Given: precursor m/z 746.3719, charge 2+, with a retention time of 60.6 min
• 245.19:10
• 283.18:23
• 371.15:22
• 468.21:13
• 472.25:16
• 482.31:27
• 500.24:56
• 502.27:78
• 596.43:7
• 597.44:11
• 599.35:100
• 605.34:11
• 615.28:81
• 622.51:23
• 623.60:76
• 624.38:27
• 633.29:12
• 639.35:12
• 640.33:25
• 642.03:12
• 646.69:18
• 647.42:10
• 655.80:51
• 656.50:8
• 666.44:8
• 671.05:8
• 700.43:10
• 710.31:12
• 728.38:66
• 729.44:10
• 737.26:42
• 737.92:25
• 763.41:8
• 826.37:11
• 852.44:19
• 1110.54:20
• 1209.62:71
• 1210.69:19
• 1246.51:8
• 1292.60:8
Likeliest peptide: AKDPDIGENGLVTY
Confidence: 0.90
Modifications: none; Precursor mass error: +2.7 ppm; Matched intensity: 29%; Neutral mass: 1490.729 Da
Identified fragments: 1209.62 is b12, 655.80 is b13^2+, 737.26 is precursor-H2O^2+, 640.33 is b6, 283.18 is y2, 1110.54 is b11, 852.44 is y8, 1210.69 is b12 iso1, 605.34 is b12^2+, 826.37 is b8, 1292.60 is y12, 666.44 is y6, 596.43 is b12-H2O^2+

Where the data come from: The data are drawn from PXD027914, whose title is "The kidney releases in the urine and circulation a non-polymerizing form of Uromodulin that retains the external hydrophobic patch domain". organism=Homo sapiens. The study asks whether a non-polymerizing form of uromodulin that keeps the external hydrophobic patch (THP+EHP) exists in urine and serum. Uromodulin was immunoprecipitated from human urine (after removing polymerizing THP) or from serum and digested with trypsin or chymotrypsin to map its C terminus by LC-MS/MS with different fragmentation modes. Immunoprecipitation with anti-THP+EHP antibody; urea denaturation, TCEP reduction, chloroacetamide alkylation, PNGase F deglycosylation, trypsin/LysC or chymotrypsin digestion, C18 cleanup; Orbitrap Fusion Lumos (CID or EThcD) or Exploris 480 with FAIMS. Sample details: method: Orbitrap Fusion Lumos, chymotrypsin digest, CID. Digest: chymotrypsin. Fragmentation method: CID. Fragments were measured at unit resolution, so match them within 0.5 m/z.